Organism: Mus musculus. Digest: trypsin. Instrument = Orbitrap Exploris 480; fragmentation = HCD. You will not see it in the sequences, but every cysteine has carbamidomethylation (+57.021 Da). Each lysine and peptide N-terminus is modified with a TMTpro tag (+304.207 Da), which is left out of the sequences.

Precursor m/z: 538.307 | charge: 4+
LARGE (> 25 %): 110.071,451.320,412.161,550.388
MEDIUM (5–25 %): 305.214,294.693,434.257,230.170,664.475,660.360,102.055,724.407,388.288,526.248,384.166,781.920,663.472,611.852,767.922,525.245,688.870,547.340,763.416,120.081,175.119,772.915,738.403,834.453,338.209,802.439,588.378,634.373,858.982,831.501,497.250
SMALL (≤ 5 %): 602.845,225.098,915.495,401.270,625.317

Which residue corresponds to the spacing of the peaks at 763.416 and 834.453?
Gap 71.037: alanine (A), residue mass 71.037.

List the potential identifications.
ELSEALTRN(+0.98)GVSHK [0.98]

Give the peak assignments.
102.055 = immonium E | 110.071 = immonium H | 225.098 = SH internal | 294.693 = y2²⁺ | 305.214 = tag ion | 338.209 = y3²⁺ | 434.257 = b1 | 451.320 = y1 | 547.340 = b2 | 588.378 = y2 | 602.845 = b8²⁺ | 634.373 = b3 | 660.360 = b9²⁺ | 688.870 = b10²⁺ | 738.403 = b11²⁺ | 763.416 = b4 | 772.915 = b12-H2O²⁺ | 781.920 = b12²⁺ | 802.439 = y12²⁺ | 831.501 = y5 | 834.453 = b5 | 858.982 = y13²⁺

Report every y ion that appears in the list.
y1, y2, y3, y5, y12 and y13.

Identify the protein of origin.
Glycine--tRNA ligase (Gars1, Q9CZD3), residues 623 to 636.

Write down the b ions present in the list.
b1, b2, b3, b4, b5, b8, b9, b10, b11 and b12.